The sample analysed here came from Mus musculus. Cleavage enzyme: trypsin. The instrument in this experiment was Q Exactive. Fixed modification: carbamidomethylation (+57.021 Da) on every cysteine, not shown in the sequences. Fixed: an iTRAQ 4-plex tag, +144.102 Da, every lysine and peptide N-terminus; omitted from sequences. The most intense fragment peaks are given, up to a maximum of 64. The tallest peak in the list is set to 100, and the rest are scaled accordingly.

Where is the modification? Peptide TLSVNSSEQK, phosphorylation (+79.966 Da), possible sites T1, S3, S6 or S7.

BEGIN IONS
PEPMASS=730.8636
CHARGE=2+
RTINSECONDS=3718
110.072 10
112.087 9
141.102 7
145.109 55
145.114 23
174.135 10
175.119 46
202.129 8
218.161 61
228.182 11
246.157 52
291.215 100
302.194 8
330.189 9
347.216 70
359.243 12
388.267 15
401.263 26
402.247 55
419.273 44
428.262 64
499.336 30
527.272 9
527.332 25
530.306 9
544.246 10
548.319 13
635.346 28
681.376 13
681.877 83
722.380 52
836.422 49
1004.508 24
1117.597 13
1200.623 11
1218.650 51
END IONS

Answer: S3 (TLS[+79.9663]VNSSEQK). b1 at 246.157 and b2 at 359.243 will fit S3 but will not fit T1. y5 at 722.380 and y6 at 836.422 will fit S3 but will not fit S6. The fragment evidence, y4 at 635.346, y5 at 722.380 and y6 at 836.422, agrees with S3 but not with S7.

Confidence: near certain, 99%
Matched peaks: cleaved tag = 145.109; a1 = 218.161; b1 = 246.157; y1 = 291.215; b2 = 359.243; y2-H2O = 401.263; y2-NH3 = 402.247; y2 = 419.273; b3-H3PO4 = 428.262; b4-H3PO4 = 527.332; y3-H2O = 530.306; y3 = 548.319; y4 = 635.346; p-H3PO4^2+ = 681.877; y5 = 722.380; y6 = 836.422; y8-H3PO4 = 1004.508; y9-H3PO4 = 1117.597